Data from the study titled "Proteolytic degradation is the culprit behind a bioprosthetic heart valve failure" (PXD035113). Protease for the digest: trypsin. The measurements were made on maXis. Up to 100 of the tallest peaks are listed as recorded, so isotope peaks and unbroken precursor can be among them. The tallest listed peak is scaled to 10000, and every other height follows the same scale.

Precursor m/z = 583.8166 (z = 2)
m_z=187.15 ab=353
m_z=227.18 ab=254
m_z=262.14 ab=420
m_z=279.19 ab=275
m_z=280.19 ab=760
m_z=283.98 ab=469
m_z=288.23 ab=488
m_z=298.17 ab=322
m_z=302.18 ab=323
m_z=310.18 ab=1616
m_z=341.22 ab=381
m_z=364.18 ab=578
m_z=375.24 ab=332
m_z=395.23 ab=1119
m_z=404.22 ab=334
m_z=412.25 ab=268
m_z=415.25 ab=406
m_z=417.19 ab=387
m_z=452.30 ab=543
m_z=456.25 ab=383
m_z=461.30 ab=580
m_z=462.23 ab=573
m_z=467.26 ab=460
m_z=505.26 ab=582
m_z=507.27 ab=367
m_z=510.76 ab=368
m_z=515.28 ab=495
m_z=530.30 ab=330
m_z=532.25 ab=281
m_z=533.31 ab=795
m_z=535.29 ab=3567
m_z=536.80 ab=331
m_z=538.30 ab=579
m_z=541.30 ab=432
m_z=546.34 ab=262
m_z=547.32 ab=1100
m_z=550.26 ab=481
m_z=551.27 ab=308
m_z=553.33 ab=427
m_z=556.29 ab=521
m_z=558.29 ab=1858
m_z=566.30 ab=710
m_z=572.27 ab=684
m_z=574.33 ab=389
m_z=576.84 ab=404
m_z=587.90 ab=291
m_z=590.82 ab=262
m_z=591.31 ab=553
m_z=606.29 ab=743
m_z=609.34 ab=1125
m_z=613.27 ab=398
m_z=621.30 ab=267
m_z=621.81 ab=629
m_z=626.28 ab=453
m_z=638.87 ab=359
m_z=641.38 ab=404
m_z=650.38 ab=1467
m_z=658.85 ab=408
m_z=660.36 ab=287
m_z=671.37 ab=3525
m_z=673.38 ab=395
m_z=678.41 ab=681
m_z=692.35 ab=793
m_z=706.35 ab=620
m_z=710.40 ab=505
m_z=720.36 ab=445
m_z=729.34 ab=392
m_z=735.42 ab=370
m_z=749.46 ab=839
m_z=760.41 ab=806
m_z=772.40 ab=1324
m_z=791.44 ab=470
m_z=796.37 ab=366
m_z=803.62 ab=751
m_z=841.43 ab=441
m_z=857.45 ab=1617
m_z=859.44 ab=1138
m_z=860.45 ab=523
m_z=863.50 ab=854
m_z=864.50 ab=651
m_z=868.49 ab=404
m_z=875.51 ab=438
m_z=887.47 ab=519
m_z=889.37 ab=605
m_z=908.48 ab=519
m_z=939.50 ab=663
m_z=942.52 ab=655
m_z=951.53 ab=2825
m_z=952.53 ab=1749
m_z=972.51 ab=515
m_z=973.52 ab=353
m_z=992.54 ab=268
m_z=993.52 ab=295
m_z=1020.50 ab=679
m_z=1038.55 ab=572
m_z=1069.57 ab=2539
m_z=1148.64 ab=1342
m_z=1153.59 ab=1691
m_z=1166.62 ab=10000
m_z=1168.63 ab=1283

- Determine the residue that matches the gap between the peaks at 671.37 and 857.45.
  Gap: 186.08 | Match: tryptophan (W) | Residue mass: 186.08

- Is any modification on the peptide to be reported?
  No, none to report.

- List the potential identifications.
  PPISYIWYK (prob. 99%)

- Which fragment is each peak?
  1166.62 is p, 535.29 is y8++, 671.37 is b6, 1069.57 is y8, 558.29 is b5, 857.45 is b7, 310.18 is y2, 772.40 is y5, 859.44 is y6, 609.34 is y4, 395.23 is b4, 1020.50 is b8, 364.18 is internal ISY, 860.45 is y6 13C, 972.51 is y7, 550.26 is internal SYIW, 841.43 is y6-H2O, 574.33 is internal PISYI, 973.52 is y7 13C, 551.27 is internal SYIW 13C

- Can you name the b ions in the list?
  b4, b5, b6, b7 and b8.

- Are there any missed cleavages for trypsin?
  None were missed.

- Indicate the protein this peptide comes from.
  V-set and immunoglobulin domain-containing protein 4 (VSIG4, Q9Y279), residues 171 to 179.

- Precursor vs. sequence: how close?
  That is an error of +1.3 ppm, since the calculated m/z is 583.8159.